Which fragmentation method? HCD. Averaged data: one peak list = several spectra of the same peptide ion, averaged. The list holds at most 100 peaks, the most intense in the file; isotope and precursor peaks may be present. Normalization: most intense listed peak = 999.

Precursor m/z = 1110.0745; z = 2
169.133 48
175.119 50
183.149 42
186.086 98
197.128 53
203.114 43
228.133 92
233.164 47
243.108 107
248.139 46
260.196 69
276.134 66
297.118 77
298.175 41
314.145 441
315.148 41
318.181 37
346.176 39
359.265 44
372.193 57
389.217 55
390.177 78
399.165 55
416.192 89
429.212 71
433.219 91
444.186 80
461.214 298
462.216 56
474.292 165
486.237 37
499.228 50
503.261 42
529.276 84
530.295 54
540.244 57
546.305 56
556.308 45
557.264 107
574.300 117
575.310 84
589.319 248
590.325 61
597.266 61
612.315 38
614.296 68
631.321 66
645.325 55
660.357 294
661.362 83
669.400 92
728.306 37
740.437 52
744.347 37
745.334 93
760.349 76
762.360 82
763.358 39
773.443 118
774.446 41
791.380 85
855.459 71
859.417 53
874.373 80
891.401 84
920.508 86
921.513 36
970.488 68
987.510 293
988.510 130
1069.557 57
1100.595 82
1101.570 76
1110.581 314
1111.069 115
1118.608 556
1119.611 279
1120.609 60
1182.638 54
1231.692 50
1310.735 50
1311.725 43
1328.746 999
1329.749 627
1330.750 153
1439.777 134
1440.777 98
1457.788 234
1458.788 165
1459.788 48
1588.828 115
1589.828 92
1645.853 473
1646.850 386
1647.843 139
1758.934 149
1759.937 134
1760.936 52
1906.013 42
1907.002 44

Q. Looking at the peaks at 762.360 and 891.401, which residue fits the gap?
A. A difference of 129.041 is observed; it matches glutamate (E), residue mass 129.043.

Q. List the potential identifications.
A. ANQFLGMEPLPTFIAN(+0.98)DVIK, 99%

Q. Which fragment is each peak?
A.
260.196 y2
359.265 y3
474.292 y4
589.319 y5
660.357 y6
773.443 y7
920.508 y8
1118.608 y10
1231.692 y11
1328.746 y12
1457.788 y13
1588.828 y14
1645.853 y15
1758.934 y16
1906.013 y17
186.086 b2
314.145 b3
461.214 b4
574.300 b5
631.321 b6
762.360 b7
891.401 b8
1100.595 y10-H2O
1310.735 y12-H2O
1439.777 y13-H2O
297.118 b3-NH3
444.186 b4-NH3
614.296 b6-NH3
744.347 b7-H2O
745.334 b7-NH3
874.373 b8-NH3
433.219 a4
546.305 a5
243.108 NQ internal
248.139 QF-CO internal
276.134 QF internal
318.181 FLG internal
346.176 PTF internal
389.217 QFL internal
390.177 NQF internal
503.261 NQFL internal
530.295 PTFIA internal
556.308 PLPTF internal
645.325 PTFIAN(+0.98) internal
669.400 PLPTFI internal
315.148 b3 M+1
462.216 b4 M+1
575.310 b5 M+1
590.325 y5 M+1
661.362 y6 M+1
763.358 b7 M+1
774.446 y7 M+1
921.513 y8 M+1
1119.611 y10 M+1
1120.609 y10 M+2
1311.725 y12-H2O M+1
1329.749 y12 M+1
1330.750 y12 M+2
1440.777 y13-H2O M+1
1458.788 y13 M+1
1459.788 y13 M+2
1589.828 y14 M+1
1646.850 y15 M+1
1647.843 y15 M+2
1759.937 y16 M+1
1760.936 y16 M+2
1907.002 y17 M+1